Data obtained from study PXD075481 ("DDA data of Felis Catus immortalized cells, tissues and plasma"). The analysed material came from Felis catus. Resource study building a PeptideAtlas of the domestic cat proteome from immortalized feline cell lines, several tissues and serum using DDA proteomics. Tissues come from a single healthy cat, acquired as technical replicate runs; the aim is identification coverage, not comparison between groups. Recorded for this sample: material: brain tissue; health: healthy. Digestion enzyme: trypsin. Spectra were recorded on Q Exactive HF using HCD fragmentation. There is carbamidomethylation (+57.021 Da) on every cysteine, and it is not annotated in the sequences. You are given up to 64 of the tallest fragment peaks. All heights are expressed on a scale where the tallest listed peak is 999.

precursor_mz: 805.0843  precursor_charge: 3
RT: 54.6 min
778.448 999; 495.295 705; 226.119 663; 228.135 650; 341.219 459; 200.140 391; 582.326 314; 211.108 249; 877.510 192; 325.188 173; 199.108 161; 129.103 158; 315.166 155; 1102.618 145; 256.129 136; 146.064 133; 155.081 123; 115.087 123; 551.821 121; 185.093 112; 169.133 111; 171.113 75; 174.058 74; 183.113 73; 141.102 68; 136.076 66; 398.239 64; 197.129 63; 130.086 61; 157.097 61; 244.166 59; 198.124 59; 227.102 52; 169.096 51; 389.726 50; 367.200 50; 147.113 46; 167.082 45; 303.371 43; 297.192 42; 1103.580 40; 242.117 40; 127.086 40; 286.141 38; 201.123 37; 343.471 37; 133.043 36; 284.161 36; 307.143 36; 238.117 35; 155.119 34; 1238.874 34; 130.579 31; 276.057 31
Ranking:
1. NLSPTPASSSQGPSPQVPVSPGPPK	90%
Modifications: none; Calculated monoisotopic mass: 2412.2285 Da; Precursor mass error: +1.1 ppm; Protein: Endoplasmic reticulum junction formation protein lunapark (LNPK, A0ABI7Z4Z3); Location: 175-199; Taxon: Felis catus
What each peak is:
127.086  internal GP-CO
129.103  y1-H2O+
130.086  y1-NH3+
141.102  internal PA-CO
147.113  y1+
155.081  internal GP
157.097  internal SP-CO
167.082  internal SP-H2O
169.096  internal PA
169.133  internal VP-CO
171.113  y3++
183.113  internal LS-H2O
185.093  internal SP
197.129  internal VP
198.124  internal PQ-CO
199.108  internal PT
200.140  a2+
201.123  internal LS
211.108  b2-NH3+
226.119  internal PQ
228.135  b2+
238.117  internal PAS-H2O
244.166  y2+
256.129  internal PAS
284.161  internal PVS
286.141  internal SPT
315.166  b3+
325.188  internal PQV
341.219  y3+
367.200  internal PTPA
389.726  y8++
398.239  y4+
495.295  y5+
551.821  y11++
582.326  y6+
778.448  y8+
877.510  y9+
1102.618  y11+